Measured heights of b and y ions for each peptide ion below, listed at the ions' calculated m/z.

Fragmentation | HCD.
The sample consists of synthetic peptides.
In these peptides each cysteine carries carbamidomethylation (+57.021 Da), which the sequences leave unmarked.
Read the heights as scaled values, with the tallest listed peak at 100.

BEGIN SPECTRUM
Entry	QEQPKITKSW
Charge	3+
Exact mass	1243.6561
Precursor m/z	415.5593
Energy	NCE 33
205.0972 92.0 = y1
258.1085 40.0 = b2
261.1396 2.0 = y4²⁺
292.1292 94.0 = y2
317.6816 2.0 = y5²⁺
381.7291 22.0 = y6²⁺
386.1670 5.0 = b3
420.2242 50.0 = y3
430.2554 100.0 = y7²⁺
477.2744 8.0 = b8²⁺
494.2847 8.0 = y8²⁺
520.7904 11.0 = b9²⁺
521.2719 96.0 = y4
558.8060 4.0 = y9²⁺
634.3559 65.0 = y5
762.4509 32.0 = y6
825.4465 4.0 = b7
859.5036 17.0 = y7
END SPECTRUM

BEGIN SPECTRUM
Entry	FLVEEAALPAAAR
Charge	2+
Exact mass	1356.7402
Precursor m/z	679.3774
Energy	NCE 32
175.1190 8.0 = y1
246.1561 3.0 = y2
261.1598 100.0 = b2
317.1932 3.0 = y3
360.2282 13.0 = b3
388.2303 2.0 = y4
485.2831 94.0 = y5
489.2708 5.0 = b4
598.3671 33.0 = y6
618.3134 2.0 = b5
669.4042 50.0 = y7
689.3505 2.0 = b6
740.4413 51.0 = y8
760.3876 2.0 = b7
869.4839 43.0 = y9
998.5266 52.0 = y10
1097.5950 30.0 = y11
END SPECTRUM

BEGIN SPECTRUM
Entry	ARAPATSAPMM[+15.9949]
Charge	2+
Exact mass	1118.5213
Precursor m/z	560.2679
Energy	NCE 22
166.0532 23.0 = y1
228.1455 1.0 = b2
297.0937 4.0 = y2
299.1826 2.0 = b3
363.6983 2.0 = b8²⁺
394.1465 87.0 = y3
412.2247 7.0 = b9²⁺
465.1836 7.0 = y4
467.2725 3.0 = b5
477.7449 1.0 = b10²⁺
552.2156 1.0 = y5
568.3202 6.0 = b6
653.2633 2.0 = y6
655.3522 7.0 = b7
726.3893 100.0 = b8
821.3532 2.0 = y8
892.3903 2.0 = y9
954.4825 24.0 = b10
END SPECTRUM

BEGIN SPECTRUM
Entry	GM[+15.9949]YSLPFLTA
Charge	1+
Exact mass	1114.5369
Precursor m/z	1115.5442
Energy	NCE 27
205.0641 5.0 = b2
304.1867 5.0 = y3
368.1275 6.0 = b3
455.1595 6.0 = b4
548.3079 100.0 = y5
568.2436 9.0 = b5
661.3920 8.0 = y6
665.2963 1.0 = b6
812.3647 7.0 = b7
925.4488 11.0 = b8
1026.4965 5.0 = b9
END SPECTRUM

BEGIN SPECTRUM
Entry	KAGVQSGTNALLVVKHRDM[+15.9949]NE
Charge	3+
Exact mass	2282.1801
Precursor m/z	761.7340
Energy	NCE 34
148.0604 33.3 = y1
457.7382 100.0 = b10²⁺
514.2802 66.7 = b11²⁺
817.3257 100.0 = y6
914.4690 100.0 = b10
945.4207 66.7 = y7
1027.5531 66.7 = b11
1044.4891 66.7 = y8
1143.5575 33.3 = y9
END SPECTRUM

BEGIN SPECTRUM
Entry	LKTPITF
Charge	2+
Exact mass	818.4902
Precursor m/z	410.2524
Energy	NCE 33
166.0863 100.0 = y1
242.1863 21.0 = b2
267.1339 64.0 = y2
343.2340 18.0 = b3
440.2867 9.0 = b4
477.2708 12.0 = y4
553.3708 10.0 = b5
706.4134 9.0 = y6
END SPECTRUM

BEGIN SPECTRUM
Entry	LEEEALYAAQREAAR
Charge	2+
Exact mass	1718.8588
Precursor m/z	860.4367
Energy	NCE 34
175.1190 74.0 = y1
243.1339 54.0 = b2
317.1932 50.0 = y3
372.1765 33.0 = b3
436.7385 4.0 = y8²⁺
446.2358 16.0 = y4
501.2191 17.0 = b4
518.2701 8.0 = y9²⁺
572.2562 35.0 = b5
574.8122 14.0 = y10²⁺
610.3307 85.0 = y11²⁺
674.8521 81.0 = y12²⁺
685.3403 6.0 = b6
739.3734 100.0 = y13²⁺
803.8947 15.0 = y14²⁺
872.4697 7.0 = y8
1035.5330 16.0 = y9
1148.6171 6.0 = y10
1403.6802 7.0 = b12
1545.7544 19.0 = b14
END SPECTRUM

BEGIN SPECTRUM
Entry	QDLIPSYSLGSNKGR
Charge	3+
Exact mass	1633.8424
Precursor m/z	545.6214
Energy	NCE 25
244.0928 4.0 = b2
357.1768 6.0 = b3
409.7276 1.0 = y8²⁺
470.2609 2.0 = b4
491.2592 2.0 = y9²⁺
534.7753 3.0 = y10²⁺
583.3016 100.0 = y11²⁺
618.3318 6.0 = y6
639.8437 8.0 = y12²⁺
696.3857 7.0 = y13²⁺
731.4158 2.0 = y7
753.8992 3.0 = y14²⁺
818.4479 2.0 = y8
END SPECTRUM

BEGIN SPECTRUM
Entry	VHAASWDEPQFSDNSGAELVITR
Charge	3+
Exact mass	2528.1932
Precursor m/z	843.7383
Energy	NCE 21
175.1190 6.8 = y1
237.1346 9.5 = b2
276.1666 28.4 = y2
308.1717 5.4 = b3
379.2088 6.8 = b4
389.2507 56.7 = y3
448.6985 2.7 = b8²⁺
466.2408 5.4 = b5
473.2718 4.1 = y9²⁺
488.3191 31.1 = y4
497.2249 5.4 = b9²⁺
530.2933 5.4 = y10²⁺
561.2542 20.3 = b10²⁺
601.4032 23.0 = y5
631.3228 9.5 = y12²⁺
634.7884 36.5 = b11²⁺
652.3202 9.5 = b6
678.3044 21.6 = b12²⁺
704.8570 25.7 = y13²⁺
730.4457 32.4 = y6
735.8179 14.9 = b13²⁺
767.3471 20.3 = b7
792.8393 21.6 = b14²⁺
801.4828 14.9 = y7
817.4127 98.6 = y15²⁺
836.3553 48.7 = b15²⁺
858.5043 70.3 = y8
864.8661 8.1 = b16²⁺
881.9340 6.8 = y16²⁺
896.3897 100.0 = b8
900.3846 14.9 = b17²⁺
939.4474 2.7 = y17²⁺
945.5364 33.8 = y9
964.9059 18.9 = b18²⁺
993.4424 2.7 = b9
1021.4479 20.3 = b19²⁺
1032.4871 2.7 = y18²⁺
1059.5793 23.0 = y10
1070.9822 23.0 = b20²⁺
1121.5011 29.7 = b10
1127.5242 4.1 = b21²⁺
1147.0402 2.7 = y21²⁺
1174.6062 23.0 = y11
1178.0480 1.4 = b22²⁺
1261.6383 37.8 = y12
1268.5695 14.9 = b11
1355.6014 4.1 = b12
1408.7067 14.9 = y13
1470.6284 4.1 = b13
1584.6714 1.4 = b14
END SPECTRUM

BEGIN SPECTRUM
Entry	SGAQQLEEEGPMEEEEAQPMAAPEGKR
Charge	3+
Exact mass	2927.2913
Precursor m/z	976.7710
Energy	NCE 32
145.0608 7.0 = b2
175.1190 11.0 = y1
216.0979 13.0 = b3
293.6690 2.0 = y5²⁺
303.2139 1.0 = y2
344.1565 13.0 = b4
360.2354 9.0 = y3
472.2150 11.0 = b5
478.7527 13.0 = y9²⁺
585.2991 8.0 = b6
586.3307 41.0 = y5
657.3679 20.0 = y6
714.3417 5.0 = b7
728.4050 17.0 = y7
843.3843 3.0 = b8
859.4454 10.0 = y8
950.4324 7.0 = y17²⁺
956.4982 100.0 = y9
972.4269 2.0 = b9
978.9431 9.0 = y18²⁺
1029.4484 3.0 = b10
1043.4645 4.0 = y19²⁺
1084.5568 12.0 = y10
1107.9857 5.0 = y20²⁺
1155.5939 12.0 = y11
1172.5071 7.0 = y21²⁺
1229.0491 5.0 = y22²⁺
1257.5416 1.0 = b12
1284.6365 8.0 = y12
1293.0784 2.0 = y23²⁺
1413.6791 5.0 = y13
1542.7217 5.0 = y14
1671.7643 2.0 = y15
END SPECTRUM